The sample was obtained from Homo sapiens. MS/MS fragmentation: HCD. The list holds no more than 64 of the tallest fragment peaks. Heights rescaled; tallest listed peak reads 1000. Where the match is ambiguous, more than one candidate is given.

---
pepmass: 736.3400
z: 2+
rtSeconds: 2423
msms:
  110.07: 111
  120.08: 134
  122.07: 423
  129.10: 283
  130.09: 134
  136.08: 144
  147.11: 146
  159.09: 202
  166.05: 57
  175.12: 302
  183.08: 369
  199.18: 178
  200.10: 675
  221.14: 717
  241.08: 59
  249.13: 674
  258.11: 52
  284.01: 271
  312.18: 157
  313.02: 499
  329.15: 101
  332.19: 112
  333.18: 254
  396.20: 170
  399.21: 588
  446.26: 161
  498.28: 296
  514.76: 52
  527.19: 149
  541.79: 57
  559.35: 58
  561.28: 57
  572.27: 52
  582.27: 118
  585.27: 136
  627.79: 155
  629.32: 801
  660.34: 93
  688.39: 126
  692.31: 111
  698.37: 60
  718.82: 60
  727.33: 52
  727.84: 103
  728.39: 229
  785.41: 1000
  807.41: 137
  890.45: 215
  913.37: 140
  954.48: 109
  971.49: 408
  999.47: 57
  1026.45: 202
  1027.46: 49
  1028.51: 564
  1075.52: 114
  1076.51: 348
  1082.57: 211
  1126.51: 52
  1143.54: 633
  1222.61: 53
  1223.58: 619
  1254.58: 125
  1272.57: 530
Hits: {"AQEN(+0.98)GWGVMVSHR": "confident, 99%"}
Molecular formula: C62H94N20O20S
Precursor error: -1.3 ppm
Intensity explained: 50%
Protein match: Gamma-enolase (ENO2, P09104)
Species: Homo sapiens
Stretches of unproven order: A1-Q2
Fragment ions: y1 (175.12) | y2 (312.18) | y3 (399.21) | y4 (498.28) | y5 (629.32) | y6 (728.39) | y7 (785.41) | y8 (971.49) | y9 (1028.51) | y9^2 (514.76) | y10 (1143.54) | y10^2 (572.27) | y11 (1272.57) | b2 (200.10) | b3 (329.15) | y10-NH3 (1126.51) | y11-H2O (1254.58) | y11-H2O^2 (627.79) | y12-NH3^2 (692.31) | b2-NH3 (183.08) | precursor-H2O^2 (727.33) | int(QE) (258.11) | immonium H (110.07) | immonium W (159.09)